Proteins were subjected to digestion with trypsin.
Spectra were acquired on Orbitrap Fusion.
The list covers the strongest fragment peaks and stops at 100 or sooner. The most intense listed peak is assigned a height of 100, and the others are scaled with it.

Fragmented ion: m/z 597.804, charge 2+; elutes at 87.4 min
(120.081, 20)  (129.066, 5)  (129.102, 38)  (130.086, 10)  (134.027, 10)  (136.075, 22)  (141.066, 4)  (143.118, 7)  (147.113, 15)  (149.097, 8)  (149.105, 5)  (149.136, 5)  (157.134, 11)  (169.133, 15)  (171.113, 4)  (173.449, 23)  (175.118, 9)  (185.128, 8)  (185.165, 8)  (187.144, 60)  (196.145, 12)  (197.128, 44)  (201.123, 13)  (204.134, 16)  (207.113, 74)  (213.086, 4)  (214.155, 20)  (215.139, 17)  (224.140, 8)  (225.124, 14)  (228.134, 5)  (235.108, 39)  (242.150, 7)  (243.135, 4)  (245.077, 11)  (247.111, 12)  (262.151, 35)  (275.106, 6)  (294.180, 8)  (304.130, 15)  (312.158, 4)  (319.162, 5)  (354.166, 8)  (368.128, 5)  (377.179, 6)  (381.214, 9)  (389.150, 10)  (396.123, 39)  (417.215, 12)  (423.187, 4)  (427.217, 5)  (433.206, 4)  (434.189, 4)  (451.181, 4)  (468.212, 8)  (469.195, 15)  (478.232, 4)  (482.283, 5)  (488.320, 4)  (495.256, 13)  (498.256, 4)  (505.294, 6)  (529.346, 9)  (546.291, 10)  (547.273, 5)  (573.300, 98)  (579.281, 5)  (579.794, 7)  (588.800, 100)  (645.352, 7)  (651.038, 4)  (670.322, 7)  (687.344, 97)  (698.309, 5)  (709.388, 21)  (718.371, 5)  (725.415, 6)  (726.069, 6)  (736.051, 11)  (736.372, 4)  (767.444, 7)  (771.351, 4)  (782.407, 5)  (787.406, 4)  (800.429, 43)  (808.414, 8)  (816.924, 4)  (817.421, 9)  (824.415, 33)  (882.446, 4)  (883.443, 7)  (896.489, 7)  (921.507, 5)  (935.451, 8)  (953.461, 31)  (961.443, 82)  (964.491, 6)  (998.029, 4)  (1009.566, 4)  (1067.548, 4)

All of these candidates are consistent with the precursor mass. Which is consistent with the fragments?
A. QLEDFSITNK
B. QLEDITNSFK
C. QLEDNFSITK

The answer is B. Matches among the b and y ions: 5 for A, 8 for B and 5 for C.

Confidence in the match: near certain, 99%
What each peak is: 120.081 = Imm-F, 129.102 = y1-H2O, 130.086 = y1-NH3, 147.113 = y1, 214.155 = a2, 224.140 = b2-H2O, 225.124 = b2-NH3, 242.150 = b2, 294.180 = y2, 354.166 = b3-NH3, 381.214 = y3, 468.212 = b4-H2O, 469.195 = b4-NH3, 478.232 = y4-NH3, 495.256 = y4, 579.281 = y5-NH3, 588.800 = parent-H2O²⁺, 709.388 = y6, 824.415 = y7, 935.451 = y8-H2O, 953.461 = y8